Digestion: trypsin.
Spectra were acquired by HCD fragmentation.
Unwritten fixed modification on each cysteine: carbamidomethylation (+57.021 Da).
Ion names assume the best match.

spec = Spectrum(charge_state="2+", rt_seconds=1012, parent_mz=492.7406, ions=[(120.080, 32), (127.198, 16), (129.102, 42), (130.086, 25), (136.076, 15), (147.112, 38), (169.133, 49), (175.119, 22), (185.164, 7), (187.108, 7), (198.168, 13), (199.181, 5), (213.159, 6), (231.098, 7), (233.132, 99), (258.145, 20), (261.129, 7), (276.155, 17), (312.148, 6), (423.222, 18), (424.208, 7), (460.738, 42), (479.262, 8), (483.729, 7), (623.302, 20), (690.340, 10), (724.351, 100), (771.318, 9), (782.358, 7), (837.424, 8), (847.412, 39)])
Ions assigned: 724.35 -> y6 | 233.13 -> a2 | 460.74 -> p-CH4SO++ | 129.10 -> y1-H2O | 147.11 -> y1 | 120.08 -> imm F | 130.09 -> y1-NH3 | 258.15 -> y2-H2O | 623.30 -> y5 | 423.22 -> y3 | 276.16 -> y2 | 483.73 -> p-H2O++ | 261.13 -> b2 | 231.10 -> internal TE
ID: M(+15.99)ITEAFEK, probability 0.99
Chemical formula: C43H69N9O15S | Calculated mass: 983.4634 Da | Precursor mass error: +3.3 ppm | Share of listed intensity explained: 67% | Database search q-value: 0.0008 | Measured neutral mass: 983.467 Da